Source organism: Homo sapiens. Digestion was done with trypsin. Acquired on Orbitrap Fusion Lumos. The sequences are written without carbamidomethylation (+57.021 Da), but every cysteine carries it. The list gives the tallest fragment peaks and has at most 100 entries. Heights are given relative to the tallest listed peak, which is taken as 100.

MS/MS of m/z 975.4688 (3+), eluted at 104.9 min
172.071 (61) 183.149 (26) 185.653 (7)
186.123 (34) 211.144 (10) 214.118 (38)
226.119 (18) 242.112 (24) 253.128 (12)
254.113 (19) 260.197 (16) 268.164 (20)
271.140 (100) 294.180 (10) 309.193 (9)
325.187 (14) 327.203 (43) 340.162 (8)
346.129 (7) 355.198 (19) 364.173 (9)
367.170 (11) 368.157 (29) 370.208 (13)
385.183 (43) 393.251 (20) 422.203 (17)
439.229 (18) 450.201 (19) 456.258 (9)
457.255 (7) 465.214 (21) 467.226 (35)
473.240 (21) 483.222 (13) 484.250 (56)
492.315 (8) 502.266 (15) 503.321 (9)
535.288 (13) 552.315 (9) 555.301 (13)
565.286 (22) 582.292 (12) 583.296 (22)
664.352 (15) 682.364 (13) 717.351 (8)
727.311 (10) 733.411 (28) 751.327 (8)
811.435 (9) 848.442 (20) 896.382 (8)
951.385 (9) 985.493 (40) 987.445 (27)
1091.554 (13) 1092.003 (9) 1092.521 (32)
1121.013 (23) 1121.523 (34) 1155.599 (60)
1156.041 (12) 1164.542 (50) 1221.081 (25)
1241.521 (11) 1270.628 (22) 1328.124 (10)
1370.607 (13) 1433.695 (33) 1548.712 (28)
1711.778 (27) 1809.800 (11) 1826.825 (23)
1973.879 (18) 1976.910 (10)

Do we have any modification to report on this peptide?
No modifications to list.

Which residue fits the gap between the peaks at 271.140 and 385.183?
A gap of 114.043 fits asparagine (N), residue mass 114.043.

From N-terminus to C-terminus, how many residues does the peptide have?
26 residues in total.

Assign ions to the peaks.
{"y(2) +IK": 260.197, "y(4) +DK": 503.321, "y(6) +TE": 733.411, "y(7) +D": 848.442, "y(8) +H": 985.493, "y(10) +GL": 1155.599, "y(11) +D": 1270.628, "y(12) +Y": 1433.695, "y(12)^2+": 717.351, "y(13) +D": 1548.712, "y(14) +Y": 1711.778, "y(16) +FD": 1973.879, "y(16)^2+": 987.445, "y(18)^2+ +PI": 1092.521, "y(19)^2+ +G": 1121.013, "y(20)^2+ +S": 1164.542, "y(21)^2+ +I": 1221.081, "b(2) +NG": 172.071, "b(3) +V": 271.140, "b(4) +N": 385.183, "b(5) +V": 484.250, "b(17)": 1826.825, "y(20)-NH3^2+": 1156.041, "b(3)-H2O": 253.128, "b(3)-NH3": 254.113, "b(4)-H2O": 367.170, "b(4)-NH3": 368.157, "b(5)-NH3": 467.226, "b(17)-NH3": 1809.800, "a(5)": 456.258, "internal PI-CO": 183.149, "internal VN-CO": 186.123, "internal PI": 211.144, "internal VN": 214.118, "internal SGP": 242.112, "internal GPI": 268.164, "internal NVI": 327.203, "internal ISGP": 355.198, "internal GVNV": 370.208, "internal PIFD": 473.240, "internal PIFDYD": 751.327, "y(19)^2+ 13C": 1121.523}

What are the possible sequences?
NGVNVISGPIFDYDYDGLHDTEDKIK
Confidence in the match: near certain

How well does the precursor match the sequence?
The calculated m/z comes out at 975.4698, for an error of -1.0 ppm.

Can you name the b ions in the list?
b2, b3, b4, b5 and b17.